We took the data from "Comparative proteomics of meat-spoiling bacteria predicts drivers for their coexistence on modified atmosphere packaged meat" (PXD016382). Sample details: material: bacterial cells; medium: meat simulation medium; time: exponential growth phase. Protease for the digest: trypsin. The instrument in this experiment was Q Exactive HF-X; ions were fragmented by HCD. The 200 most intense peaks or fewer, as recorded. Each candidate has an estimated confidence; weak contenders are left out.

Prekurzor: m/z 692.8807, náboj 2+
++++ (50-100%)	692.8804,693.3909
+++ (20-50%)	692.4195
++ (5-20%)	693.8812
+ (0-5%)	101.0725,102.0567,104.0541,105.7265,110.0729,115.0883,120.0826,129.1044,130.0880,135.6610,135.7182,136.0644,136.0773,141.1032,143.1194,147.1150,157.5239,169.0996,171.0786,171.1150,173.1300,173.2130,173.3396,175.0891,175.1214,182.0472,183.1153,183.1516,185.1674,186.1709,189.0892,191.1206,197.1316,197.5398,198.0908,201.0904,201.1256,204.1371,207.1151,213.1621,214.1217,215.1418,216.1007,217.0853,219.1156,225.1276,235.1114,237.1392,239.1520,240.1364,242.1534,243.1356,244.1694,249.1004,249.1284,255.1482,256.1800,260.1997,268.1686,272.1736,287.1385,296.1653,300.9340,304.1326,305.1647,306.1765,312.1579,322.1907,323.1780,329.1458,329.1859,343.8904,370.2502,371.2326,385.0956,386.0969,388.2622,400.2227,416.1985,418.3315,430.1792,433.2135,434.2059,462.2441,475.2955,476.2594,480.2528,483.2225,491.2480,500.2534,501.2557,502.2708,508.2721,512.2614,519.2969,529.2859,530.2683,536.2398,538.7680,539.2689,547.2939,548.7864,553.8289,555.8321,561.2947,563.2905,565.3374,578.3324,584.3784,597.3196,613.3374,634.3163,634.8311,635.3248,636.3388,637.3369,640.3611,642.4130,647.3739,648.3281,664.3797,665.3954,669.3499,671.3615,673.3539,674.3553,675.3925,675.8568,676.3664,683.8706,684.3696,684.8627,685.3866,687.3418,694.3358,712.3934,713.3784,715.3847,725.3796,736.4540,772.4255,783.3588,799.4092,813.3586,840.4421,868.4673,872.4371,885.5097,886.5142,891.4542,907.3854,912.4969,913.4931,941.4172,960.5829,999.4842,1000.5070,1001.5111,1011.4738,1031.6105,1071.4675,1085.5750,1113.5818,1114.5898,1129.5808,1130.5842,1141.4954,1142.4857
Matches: {"VREDIVC[+57.0215]QLPR": "99%"}
PTMs: carbamidomethylation on C7
Elemental formula: C58H101N19O18S
Matched intensity: 38%
Bond coverage: 8 of 10
From protein: Ribosomal RNA small subunit methyltransferase G (rsmG, A0AAW9JVH6)
Protein positions: 196-206
Species: Carnobacterium maltaromaticum
Measured neutral mass: 1383.747 Da
Interpreted peaks:
692.8804 parent^2+
500.2534 b4
885.5097 y7
175.1214 y1
1129.5808 y9
1000.5070 b8
255.1482 y2-NH3
684.3696 parent-NH3^2+
239.1520 b2-NH3
272.1736 y2
1113.5818 b9
101.0725 immonium Q
1001.5111 b8 M+1
772.4255 y6
673.3539 y5
1114.5898 b9 M+1
886.5142 y7 M+1
548.7864 b9-NH3^2+
501.2557 int IVC[+57.0215]Q
483.2225 b4-NH3
102.0567 immonium E
613.3374 b5
1130.5842 y9 M+1
256.1800 b2
683.8706 parent-H2O^2+
674.3553 y5 M+1
872.4371 b7
634.8311 y10-NH3^2+